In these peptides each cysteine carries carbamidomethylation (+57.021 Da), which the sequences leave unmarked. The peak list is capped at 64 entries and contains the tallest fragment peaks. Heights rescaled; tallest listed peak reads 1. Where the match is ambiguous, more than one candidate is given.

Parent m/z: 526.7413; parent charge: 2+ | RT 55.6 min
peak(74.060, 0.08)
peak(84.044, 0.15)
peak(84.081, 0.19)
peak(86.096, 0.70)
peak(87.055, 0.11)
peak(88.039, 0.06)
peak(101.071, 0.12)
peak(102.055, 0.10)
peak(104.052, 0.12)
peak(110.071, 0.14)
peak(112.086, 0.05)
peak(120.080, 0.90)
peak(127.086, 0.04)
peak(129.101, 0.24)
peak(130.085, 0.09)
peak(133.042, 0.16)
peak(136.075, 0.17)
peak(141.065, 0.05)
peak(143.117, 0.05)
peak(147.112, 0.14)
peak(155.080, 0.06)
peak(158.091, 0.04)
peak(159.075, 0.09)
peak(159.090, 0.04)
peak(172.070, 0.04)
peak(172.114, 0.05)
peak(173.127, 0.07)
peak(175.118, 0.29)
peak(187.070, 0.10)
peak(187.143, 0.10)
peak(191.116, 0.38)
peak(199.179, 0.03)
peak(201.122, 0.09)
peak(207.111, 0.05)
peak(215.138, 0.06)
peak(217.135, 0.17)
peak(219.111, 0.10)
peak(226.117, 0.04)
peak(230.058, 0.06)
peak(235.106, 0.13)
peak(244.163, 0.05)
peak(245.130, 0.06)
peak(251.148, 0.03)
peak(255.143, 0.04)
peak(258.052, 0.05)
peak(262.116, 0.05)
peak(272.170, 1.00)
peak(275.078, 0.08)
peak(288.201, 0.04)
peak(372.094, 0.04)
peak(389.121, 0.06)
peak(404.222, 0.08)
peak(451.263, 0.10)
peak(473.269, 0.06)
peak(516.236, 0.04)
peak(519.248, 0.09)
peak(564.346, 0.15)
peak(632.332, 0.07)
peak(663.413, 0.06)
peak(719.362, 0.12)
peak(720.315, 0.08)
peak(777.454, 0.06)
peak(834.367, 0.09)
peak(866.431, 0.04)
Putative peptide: AFNGFEDPR
Estimated confidence: almost certain, 99%
Runners-up: nothing close
PTMs: none; Calculated mass: 1051.4723 Da; Matched intensity: 41%; Neutral mass: 1051.468 Da; Order not shown by the fragments: A1-F2, N3-F5, E6-D7
Peak labels: 84.044 imm(E-H2O), 87.055 imm(N), 88.039 imm(D), 102.055 imm(E), 112.086 imm(R-NH3), 120.080 imm(F), 158.091 y1-NH3, 175.118 y1, 191.116 a2, 219.111 b2, 255.143 y2-NH3, 272.170 y2, 516.236 y4, 834.367 y7
Likely interfering peptide: GEFSLDTAGR [z=2] - 187.070 b2, 404.222 y4, 519.248 y5, 632.332 y6, 719.362 y7, 866.431 y8

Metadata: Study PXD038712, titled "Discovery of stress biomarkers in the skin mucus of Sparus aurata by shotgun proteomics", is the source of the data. Sample species: Sparus aurata. Digestion: trypsin. The peptides were measured on Q Exactive.